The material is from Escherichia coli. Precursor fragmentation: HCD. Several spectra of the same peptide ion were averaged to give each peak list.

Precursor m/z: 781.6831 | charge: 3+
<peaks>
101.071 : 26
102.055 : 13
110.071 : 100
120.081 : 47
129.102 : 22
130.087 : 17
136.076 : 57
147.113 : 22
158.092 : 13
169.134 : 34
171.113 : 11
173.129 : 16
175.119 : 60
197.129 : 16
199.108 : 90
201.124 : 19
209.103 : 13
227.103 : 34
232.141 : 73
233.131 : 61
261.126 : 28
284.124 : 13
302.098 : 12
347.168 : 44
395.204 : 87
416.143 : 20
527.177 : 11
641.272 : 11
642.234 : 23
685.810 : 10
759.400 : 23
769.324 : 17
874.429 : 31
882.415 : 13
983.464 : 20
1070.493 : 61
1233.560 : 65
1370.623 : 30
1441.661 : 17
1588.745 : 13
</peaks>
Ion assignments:
- y1+, 175.119
- y3+, 395.204
- y5+, 641.272
- y6+, 769.324
- y7+, 882.415
- y8+, 983.464
- y9+, 1070.493
- y10+, 1233.560
- y11+, 1370.623
- y11++, 685.810
- y12+, 1441.661
- b2+, 227.103
- b3+, 284.124
- b7+, 642.234
- y1-NH3+, 158.092
- a2+, 199.108
- int. AH, 209.103
- int. GED, 302.098
- immonium Q, 101.071
- immonium E, 102.055
- immonium H, 110.071
- immonium F, 120.081
- immonium Y, 136.076
Peptide matches:
1) PEGGGEDIFAHYSTIQMDGYR | 99%
Modifications: none | From protein: Cold shock-like protein CspD (cspD, P0A968) | Position in protein: 20-40 | Residues whose order the peaks leave open: P1-E2, G4-D7, I8-F9, M17-D18, G19-Y20